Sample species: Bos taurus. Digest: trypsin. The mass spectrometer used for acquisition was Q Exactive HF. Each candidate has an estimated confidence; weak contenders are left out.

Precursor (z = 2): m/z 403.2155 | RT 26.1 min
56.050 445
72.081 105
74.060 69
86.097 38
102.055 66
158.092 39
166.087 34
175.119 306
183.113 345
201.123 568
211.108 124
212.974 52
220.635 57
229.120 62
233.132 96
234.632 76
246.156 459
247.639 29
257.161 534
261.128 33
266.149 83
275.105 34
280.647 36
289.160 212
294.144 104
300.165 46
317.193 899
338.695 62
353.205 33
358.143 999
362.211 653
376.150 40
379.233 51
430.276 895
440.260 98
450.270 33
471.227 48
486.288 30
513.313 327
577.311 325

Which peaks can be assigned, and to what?
mz,ion
72.081,V immonium
86.097,L/I immonium
102.055,a1
158.092,y1-NH3
175.119,y1
201.123,a2
211.108,b2-H2O
229.120,b2
233.132,int M[Oxidation]L-CO
246.156,y2
257.161,y5-CH4SO^2
261.128,int M[Oxidation]L
280.647,y5-NH3^2
289.160,y5^2
300.165,y3-NH3
317.193,y3
338.695,y6^2
358.143,b3-H2O
376.150,b3
430.276,y4
471.227,b4-H2O
513.313,y5-CH4SO
577.311,y5

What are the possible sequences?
{"EVM[Oxidation]LAAR": "near certain, 99%"}